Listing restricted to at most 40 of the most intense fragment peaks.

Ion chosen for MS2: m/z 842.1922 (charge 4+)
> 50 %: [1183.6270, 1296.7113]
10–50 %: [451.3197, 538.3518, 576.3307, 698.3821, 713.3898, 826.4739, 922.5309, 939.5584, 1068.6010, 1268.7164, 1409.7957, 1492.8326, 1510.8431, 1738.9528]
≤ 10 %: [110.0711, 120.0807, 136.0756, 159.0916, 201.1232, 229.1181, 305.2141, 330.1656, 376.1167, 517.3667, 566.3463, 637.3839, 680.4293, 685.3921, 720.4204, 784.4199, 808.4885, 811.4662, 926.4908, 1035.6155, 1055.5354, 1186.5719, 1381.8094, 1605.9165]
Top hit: [TMTpro]-AAEHILEDLITIDVENVMEDIC[Carbamidomethyl]SK[TMTpro]
Match confidence: near certain, 99%
PTMs: a TMTpro tag on the N-terminus, carbamidomethylation on C22 and a TMTpro tag on K24 | Chemical formula: C133[13C]14H243N31[15N]4O49S2 | Calculated mass: 3364.7391 Da | Precursor mass error: +0.2 ppm | Explained intensity: 87% | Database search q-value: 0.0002 | Protein match: Nucleoporin 160 (Nup160, D3ZBL6) | Protein positions: 608-631 | Species: Rattus norvegicus | Observed mass: 3364.740 Da
Marked peaks: b8+ at 1183.6270 | b9+ at 1296.7113 | b11-H2O+ at 1492.8326 | b4+ at 713.3898 | y3+ at 698.3821 | b10+ at 1409.7957 | b13+ at 1738.9528 | b5+ at 826.4739 | y1+ at 451.3197 | y2+ at 538.3518 | a9+ at 1268.7164 | b11+ at 1510.8431 | b7+ at 1068.6010 | b6+ at 939.5584 | b3+ at 576.3307 | immonium H at 110.0711 | y5+ at 926.4908 | internal-TID at 330.1656 | y4+ at 811.4662 | internal-DL at 229.1181 | y6+ at 1055.5354 | b12-H2O+ at 1605.9165 | y7+ at 1186.5719 | a10+ at 1381.8094 | tag ion at 305.2141 | internal-DL-CO at 201.1232 | internal-MED at 376.1167 | a4+ at 685.3921

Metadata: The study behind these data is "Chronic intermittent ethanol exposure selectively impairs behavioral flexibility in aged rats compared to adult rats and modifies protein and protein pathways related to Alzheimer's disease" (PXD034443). Sample from Rattus norvegicus. Conditions of this sample: material: hippocampus; time: young adult (8 weeks old at start); tmt mix: ethanol gavage and water gavage rats; fraction: 22. Protein digestion was performed with trypsin. Instrument: Q Exactive HF.